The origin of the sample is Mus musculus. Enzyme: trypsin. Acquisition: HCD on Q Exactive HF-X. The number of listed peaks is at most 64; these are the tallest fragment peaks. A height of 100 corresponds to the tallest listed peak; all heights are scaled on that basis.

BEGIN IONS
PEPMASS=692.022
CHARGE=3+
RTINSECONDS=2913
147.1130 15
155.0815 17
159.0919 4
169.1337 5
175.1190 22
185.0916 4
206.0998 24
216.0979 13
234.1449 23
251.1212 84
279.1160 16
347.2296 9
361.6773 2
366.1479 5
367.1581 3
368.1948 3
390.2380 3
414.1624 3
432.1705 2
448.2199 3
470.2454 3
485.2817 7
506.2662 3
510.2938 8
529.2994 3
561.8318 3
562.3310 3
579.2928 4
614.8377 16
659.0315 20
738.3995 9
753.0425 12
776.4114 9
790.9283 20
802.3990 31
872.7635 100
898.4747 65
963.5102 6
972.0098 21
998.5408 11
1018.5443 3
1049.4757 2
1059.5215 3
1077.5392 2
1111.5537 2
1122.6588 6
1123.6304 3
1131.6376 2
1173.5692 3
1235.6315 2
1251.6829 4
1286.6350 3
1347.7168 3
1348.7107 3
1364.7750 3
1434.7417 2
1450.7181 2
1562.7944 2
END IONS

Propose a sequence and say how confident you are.
MFSQSELEKQKDIYLSK
Conf.: confident, 99%

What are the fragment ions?
| m/z | ion |
|---|---|
| 147.1130 | y1 |
| 234.1449 | y2 |
| 347.2296 | y3 |
| 510.2938 | y4 |
| 738.3995 | y6 |
| 1122.6588 | y9 |
| 561.8318 | y9^2+ |
| 1251.6829 | y10 |
| 1364.7750 | y11 |
| 790.9283 | y13^2+ |
| 898.4747 | y15^2+ |
| 972.0098 | y16^2+ |
| 279.1160 | b2 |
| 366.1479 | b3 |
| 963.5102 | y16-NH3^2+ |
| 251.1212 | a2 |
| 216.0979 | int SQ |
| 390.2380 | int IYL |
| 432.1705 | int SQSE |
| 562.3310 | y9^2+ 13C |

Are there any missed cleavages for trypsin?
The peptide has 2, after K9 and K11.